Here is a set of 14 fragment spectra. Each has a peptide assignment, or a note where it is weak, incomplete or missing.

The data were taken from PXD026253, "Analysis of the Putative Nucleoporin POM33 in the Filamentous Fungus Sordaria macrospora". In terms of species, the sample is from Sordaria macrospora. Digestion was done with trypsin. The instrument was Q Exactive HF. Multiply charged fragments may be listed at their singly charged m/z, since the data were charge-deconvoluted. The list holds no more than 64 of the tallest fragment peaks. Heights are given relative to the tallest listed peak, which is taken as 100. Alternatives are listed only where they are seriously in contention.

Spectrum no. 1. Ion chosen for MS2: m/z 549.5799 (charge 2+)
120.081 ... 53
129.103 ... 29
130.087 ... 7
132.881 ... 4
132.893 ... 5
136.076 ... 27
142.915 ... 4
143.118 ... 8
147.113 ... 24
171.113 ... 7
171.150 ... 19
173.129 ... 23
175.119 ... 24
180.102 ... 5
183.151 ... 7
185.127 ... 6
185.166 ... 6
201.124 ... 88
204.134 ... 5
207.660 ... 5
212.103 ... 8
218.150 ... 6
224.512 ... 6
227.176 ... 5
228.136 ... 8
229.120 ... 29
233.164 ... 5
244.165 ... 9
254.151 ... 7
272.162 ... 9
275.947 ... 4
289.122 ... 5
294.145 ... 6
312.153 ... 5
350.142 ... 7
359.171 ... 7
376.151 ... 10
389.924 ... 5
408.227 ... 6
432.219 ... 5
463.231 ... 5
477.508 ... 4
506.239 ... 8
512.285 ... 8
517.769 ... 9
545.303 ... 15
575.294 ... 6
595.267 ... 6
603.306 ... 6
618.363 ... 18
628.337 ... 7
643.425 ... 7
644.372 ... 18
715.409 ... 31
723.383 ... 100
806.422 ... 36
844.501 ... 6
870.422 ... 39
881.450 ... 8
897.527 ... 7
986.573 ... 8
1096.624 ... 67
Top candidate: unknown
Observed mass: 1097.145 Da

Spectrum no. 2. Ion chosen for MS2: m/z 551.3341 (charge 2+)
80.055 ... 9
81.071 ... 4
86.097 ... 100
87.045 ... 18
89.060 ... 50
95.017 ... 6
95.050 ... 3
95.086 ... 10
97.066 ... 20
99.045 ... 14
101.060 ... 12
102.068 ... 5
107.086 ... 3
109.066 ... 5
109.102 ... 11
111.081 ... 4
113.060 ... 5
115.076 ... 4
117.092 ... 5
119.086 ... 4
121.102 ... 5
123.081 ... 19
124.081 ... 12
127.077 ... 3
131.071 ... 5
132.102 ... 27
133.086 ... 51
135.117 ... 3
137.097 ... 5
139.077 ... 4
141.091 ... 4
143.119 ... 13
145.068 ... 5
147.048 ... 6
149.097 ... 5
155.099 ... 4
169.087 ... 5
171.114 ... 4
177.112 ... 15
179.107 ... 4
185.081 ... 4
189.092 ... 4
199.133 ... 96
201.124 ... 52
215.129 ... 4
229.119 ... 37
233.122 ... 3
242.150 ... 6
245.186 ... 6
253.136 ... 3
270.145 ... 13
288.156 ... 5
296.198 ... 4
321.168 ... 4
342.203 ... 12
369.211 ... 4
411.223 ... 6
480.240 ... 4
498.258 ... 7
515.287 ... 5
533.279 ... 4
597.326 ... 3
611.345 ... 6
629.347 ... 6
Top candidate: none found
Observed mass: 1100.654 Da

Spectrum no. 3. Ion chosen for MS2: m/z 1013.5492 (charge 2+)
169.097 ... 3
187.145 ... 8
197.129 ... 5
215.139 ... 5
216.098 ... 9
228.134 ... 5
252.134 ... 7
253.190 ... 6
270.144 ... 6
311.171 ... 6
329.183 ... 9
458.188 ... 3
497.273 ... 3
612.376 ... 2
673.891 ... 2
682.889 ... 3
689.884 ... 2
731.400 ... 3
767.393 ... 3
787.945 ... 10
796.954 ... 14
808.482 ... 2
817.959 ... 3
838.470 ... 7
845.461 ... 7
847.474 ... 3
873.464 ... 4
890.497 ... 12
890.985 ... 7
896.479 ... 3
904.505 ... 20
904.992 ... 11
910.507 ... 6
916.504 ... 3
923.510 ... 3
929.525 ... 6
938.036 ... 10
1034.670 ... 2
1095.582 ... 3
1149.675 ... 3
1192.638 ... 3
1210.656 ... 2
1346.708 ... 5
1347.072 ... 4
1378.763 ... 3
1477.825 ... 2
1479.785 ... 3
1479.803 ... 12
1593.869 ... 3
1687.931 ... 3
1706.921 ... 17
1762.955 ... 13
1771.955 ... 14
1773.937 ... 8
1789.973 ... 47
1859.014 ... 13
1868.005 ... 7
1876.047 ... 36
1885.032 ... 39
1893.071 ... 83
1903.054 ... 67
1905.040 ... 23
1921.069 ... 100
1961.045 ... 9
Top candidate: unidentified
Observed mass: 2025.084 Da

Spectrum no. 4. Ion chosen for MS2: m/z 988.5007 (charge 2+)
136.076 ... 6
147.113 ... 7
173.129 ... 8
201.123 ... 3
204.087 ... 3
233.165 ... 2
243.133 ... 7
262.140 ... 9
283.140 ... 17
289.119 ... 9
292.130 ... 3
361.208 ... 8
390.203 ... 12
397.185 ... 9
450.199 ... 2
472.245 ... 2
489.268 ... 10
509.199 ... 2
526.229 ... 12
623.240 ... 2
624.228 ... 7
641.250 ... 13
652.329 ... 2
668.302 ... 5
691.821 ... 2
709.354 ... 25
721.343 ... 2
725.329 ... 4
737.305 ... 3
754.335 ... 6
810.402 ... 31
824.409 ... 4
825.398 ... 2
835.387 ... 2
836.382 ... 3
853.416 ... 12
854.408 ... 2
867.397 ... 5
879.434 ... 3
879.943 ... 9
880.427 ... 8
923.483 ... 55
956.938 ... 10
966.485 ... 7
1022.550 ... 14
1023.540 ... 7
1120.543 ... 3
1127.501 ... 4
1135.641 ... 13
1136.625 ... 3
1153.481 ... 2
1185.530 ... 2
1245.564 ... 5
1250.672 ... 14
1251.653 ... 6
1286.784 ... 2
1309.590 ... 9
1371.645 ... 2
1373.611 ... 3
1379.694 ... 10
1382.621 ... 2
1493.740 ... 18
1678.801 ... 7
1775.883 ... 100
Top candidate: no reliable match
Observed mass: 1974.987 Da

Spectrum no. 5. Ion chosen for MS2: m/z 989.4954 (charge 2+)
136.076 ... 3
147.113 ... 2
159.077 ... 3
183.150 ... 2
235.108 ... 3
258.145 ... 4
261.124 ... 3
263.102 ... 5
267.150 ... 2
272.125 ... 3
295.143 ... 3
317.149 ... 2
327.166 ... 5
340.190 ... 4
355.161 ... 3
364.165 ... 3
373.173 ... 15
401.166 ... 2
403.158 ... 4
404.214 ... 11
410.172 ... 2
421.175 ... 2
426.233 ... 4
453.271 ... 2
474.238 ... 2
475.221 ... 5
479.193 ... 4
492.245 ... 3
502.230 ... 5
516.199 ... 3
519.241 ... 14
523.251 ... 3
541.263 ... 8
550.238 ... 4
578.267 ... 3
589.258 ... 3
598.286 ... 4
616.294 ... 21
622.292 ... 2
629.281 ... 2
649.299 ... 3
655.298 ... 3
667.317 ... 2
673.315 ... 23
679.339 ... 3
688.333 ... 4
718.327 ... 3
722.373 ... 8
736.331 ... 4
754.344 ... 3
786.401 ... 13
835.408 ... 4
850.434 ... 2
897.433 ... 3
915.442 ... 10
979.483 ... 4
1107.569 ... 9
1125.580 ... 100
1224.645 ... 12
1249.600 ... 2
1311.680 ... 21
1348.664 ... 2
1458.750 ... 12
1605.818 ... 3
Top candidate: unidentified
Observed mass: 1976.976 Da

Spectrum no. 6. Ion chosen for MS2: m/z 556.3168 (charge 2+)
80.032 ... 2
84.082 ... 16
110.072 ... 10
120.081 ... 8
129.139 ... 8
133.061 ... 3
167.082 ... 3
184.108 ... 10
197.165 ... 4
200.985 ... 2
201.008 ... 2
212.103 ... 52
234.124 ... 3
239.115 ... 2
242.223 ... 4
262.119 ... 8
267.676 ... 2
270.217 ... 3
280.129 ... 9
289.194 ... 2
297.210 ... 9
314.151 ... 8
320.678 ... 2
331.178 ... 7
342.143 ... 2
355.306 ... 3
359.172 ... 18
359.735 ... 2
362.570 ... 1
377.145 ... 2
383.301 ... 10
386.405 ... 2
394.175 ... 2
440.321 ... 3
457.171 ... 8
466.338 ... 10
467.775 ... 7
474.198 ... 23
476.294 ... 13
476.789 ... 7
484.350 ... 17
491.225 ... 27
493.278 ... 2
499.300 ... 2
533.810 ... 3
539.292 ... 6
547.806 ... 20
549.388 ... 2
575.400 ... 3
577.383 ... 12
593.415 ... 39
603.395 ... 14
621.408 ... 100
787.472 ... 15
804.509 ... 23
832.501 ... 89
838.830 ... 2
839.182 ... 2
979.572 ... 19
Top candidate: none found
Observed mass: 1110.619 Da

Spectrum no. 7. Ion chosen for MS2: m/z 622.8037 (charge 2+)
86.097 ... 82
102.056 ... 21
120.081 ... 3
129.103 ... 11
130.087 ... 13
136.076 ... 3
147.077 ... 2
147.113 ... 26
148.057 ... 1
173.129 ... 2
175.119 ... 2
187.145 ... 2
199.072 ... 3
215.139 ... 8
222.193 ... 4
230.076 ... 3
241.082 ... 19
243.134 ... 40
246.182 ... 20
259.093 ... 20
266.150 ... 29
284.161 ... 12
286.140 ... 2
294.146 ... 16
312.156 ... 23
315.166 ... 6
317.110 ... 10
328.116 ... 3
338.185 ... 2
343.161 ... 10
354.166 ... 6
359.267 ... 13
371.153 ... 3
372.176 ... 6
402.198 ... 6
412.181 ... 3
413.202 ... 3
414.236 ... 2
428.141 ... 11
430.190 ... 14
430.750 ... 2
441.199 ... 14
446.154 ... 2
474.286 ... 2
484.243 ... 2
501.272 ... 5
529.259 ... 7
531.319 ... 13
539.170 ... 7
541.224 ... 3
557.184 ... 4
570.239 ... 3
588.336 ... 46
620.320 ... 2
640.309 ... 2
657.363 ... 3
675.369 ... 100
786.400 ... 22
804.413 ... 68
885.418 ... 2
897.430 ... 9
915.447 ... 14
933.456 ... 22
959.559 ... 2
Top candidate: no confident match
Observed mass: 1243.593 Da

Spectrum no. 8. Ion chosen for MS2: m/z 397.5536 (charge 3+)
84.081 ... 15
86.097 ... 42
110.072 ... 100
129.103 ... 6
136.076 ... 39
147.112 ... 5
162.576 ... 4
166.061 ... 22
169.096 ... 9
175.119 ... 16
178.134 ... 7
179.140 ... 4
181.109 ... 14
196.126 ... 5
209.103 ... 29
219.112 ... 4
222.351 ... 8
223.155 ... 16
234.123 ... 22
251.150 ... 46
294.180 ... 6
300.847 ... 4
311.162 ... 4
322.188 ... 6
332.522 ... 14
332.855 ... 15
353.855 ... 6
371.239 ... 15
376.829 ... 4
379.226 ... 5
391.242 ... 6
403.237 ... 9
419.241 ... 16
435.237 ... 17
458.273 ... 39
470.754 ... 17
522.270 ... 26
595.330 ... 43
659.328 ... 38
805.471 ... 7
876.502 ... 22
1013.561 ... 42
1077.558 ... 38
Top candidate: LHAPIHSIM(ox)R
Confidence: 99%
Elemental formula: C52H87N17O13S; Calculated monoisotopic mass: 1189.6390 Da; Explained intensity: 74%; Cleavages seen: 8 of 9; Observed mass: 1189.639 Da
Labelled peaks:
| m/z | ion |
|---|---|
| 110.07 | immonium H |
| 251.15 | b2 |
| 595.33 | y5-CH4SO |
| 86.10 | immonium L/I |
| 1013.56 | y9-CH4SO |
| 458.27 | y4-CH4SO |
| 1077.56 | y9 |
| 659.33 | y5 |
| 209.10 | int. HA |
| 522.27 | y4 |
| 876.50 | y8-CH4SO |
| 470.75 | y8(2+) |
| 435.24 | y3 |
| 223.16 | a2 |
| 419.24 | b4 |
| 175.12 | y1 |
| 371.24 | y3-CH4SO |
| 181.11 | int. HA-CO |
| 169.10 | int. AP |
| 805.47 | y7-CH4SO |
| 322.19 | b3 |
| 391.24 | a4 |

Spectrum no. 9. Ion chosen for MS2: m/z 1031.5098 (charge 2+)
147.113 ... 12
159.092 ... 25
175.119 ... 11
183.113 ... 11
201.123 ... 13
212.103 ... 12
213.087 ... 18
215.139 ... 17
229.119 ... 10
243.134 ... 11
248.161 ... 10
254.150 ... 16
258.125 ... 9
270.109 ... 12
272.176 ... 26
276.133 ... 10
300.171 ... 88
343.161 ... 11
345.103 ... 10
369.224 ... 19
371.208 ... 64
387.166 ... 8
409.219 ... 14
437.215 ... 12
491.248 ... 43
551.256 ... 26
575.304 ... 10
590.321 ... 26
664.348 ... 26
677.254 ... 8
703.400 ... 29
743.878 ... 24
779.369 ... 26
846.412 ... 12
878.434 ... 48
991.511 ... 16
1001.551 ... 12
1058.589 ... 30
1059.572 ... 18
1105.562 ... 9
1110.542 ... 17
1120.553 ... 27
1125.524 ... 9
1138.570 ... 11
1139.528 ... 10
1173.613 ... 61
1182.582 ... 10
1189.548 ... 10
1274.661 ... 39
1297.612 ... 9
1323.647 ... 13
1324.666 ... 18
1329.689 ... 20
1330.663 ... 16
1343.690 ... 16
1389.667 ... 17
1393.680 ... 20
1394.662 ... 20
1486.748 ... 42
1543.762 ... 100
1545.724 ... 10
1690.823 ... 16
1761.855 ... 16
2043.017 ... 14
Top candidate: no reliable match
Observed mass: 2061.005 Da

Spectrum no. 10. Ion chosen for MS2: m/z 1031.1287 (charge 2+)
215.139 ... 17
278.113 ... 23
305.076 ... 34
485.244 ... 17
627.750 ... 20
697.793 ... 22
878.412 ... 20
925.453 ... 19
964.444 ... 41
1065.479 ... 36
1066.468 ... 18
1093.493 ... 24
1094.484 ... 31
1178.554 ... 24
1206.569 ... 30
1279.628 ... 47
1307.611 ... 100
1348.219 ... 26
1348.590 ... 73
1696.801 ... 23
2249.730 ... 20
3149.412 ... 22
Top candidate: unassigned
Observed mass: 2060.243 Da

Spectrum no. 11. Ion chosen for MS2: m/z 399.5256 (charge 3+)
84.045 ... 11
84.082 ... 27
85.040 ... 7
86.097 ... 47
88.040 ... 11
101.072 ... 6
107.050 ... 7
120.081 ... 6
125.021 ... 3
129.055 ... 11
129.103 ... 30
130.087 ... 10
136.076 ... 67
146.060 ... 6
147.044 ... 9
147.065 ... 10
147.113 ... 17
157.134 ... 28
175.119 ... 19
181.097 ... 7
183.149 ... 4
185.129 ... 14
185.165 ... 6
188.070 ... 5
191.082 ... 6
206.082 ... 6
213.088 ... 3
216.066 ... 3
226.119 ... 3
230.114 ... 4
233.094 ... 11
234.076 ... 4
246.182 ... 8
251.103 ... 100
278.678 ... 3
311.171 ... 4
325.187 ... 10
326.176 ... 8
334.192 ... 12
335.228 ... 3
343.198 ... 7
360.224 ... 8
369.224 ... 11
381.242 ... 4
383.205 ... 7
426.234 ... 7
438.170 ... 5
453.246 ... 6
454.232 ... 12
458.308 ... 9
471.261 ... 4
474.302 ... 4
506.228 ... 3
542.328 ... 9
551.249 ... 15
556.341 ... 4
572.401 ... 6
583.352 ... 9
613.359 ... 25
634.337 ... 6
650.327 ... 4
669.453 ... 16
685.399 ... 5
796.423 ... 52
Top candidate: no reliable match
Observed mass: 1195.555 Da

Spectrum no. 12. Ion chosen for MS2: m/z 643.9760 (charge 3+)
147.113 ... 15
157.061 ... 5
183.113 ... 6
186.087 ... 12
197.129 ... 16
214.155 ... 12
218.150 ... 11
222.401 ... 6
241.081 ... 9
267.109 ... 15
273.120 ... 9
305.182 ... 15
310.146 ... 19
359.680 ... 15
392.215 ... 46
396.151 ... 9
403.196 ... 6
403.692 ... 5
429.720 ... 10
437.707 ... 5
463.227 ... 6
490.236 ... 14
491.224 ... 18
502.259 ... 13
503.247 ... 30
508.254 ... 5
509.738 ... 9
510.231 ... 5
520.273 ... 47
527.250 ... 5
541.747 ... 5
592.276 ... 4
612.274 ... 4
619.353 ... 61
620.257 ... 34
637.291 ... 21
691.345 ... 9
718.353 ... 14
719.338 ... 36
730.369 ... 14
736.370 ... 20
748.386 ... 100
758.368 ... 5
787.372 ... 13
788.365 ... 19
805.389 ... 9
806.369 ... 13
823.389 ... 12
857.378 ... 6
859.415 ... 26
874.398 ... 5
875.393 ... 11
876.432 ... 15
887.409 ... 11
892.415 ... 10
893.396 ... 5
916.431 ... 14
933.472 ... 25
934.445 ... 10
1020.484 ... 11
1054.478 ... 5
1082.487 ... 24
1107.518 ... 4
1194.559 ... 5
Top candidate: no peptide assigned
Observed mass: 1928.906 Da

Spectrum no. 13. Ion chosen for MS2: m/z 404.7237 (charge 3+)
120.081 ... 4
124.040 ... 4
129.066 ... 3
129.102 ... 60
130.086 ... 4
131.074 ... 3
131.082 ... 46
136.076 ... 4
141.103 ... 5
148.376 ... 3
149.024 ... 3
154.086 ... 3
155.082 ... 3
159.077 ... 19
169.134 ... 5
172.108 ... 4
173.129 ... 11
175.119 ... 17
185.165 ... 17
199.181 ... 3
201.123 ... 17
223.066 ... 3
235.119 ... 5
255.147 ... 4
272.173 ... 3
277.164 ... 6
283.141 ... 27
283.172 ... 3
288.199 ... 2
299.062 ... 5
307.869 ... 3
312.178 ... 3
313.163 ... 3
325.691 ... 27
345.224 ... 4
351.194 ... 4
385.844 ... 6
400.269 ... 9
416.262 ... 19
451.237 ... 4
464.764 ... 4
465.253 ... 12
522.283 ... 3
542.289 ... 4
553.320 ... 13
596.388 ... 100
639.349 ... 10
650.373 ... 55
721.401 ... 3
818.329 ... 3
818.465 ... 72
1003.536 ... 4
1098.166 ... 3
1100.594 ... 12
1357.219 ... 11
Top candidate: no confident match
Observed mass: 1211.149 Da

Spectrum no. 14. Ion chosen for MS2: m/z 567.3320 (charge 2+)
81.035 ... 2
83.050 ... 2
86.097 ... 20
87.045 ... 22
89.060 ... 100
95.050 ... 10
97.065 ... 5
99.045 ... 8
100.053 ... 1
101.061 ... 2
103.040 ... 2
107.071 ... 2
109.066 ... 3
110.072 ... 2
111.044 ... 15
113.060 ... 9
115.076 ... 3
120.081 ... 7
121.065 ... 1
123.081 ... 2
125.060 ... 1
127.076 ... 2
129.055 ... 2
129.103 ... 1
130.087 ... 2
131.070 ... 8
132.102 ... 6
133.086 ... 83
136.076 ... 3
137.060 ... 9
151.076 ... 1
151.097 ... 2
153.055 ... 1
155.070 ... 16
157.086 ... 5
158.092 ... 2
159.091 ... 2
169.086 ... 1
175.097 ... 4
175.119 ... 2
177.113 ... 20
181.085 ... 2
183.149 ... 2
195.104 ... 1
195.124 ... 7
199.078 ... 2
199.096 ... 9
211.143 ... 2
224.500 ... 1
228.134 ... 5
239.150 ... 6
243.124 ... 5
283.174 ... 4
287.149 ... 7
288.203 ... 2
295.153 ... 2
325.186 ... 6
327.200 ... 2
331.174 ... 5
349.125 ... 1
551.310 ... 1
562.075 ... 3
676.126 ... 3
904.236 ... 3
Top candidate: unknown
Observed mass: 1132.649 Da